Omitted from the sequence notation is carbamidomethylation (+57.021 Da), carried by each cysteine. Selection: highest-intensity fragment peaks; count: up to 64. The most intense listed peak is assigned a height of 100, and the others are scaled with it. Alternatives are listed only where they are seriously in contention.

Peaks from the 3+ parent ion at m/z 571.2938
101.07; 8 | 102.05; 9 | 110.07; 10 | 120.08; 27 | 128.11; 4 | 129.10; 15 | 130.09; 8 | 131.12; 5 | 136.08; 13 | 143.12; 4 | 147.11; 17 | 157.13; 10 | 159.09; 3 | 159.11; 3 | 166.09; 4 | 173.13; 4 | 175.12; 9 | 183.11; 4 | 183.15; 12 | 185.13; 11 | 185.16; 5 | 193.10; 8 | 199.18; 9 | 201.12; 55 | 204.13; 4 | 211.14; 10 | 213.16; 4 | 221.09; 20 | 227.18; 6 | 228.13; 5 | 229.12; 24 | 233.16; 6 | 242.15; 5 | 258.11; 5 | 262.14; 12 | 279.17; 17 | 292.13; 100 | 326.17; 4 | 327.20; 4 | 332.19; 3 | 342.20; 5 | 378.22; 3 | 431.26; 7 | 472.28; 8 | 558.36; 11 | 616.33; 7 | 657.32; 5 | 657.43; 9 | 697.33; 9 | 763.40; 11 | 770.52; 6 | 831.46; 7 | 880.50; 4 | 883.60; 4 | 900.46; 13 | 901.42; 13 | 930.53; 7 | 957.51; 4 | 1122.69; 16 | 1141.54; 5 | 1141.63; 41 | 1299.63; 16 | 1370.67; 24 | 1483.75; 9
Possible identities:
- DLLAGDNLHFGSPIDK (50%)
- DILAGDNLHFGSPIDK (50%)
The I/L forms fit the peaks equally well.
Matched peaks (best match): 110.07 [imm. H]; 120.08 [imm. F]; 129.10 [y1-H2O+]; 130.09 [y1-NH3+]; 147.11 [y1+]; 201.12 [a2+]; 229.12 [b2+]; 242.15 [LAG internal]; 262.14 [y2+]; 292.13 [FGS internal]; 326.17 [PID internal]; 342.20 [b3+]; 472.28 [y4+]; 616.33 [y6+]; 763.40 [y7+]; 900.46 [y8+]; 1299.63 [y12+]; 1370.67 [y13+]; 1483.75 [y14+]

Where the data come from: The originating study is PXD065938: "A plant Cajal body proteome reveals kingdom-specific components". In terms of species, the sample is from Nicotiana benthamiana. The study isolates plant Cajal bodies from Nicotiana benthamiana leaves by fluorescence-activated nuclei and particle sorting of coilin-GFP-labelled particles and profiles them by label-free proteomics against nuclear input and negative-control samples. TurboID proximity labelling with Cajal body proteins as baits, against free TurboID, complements the isolated proteome. The deposited runs are search-engine peak list partitions, each pooling spectra from all samples of one experiment. Recorded for this sample: material: leaf nuclear fractions and isolated Cajal bodies; extract: fluorescence-activated sorted nuclei and particles, crosslink reversed; method: label-free, Orbitrap Exploris 480, top20 HCD; pooled peak list. The protein sample was treated with trypsin for digestion. Charge deconvolution was applied to those fragments whose charge was readable.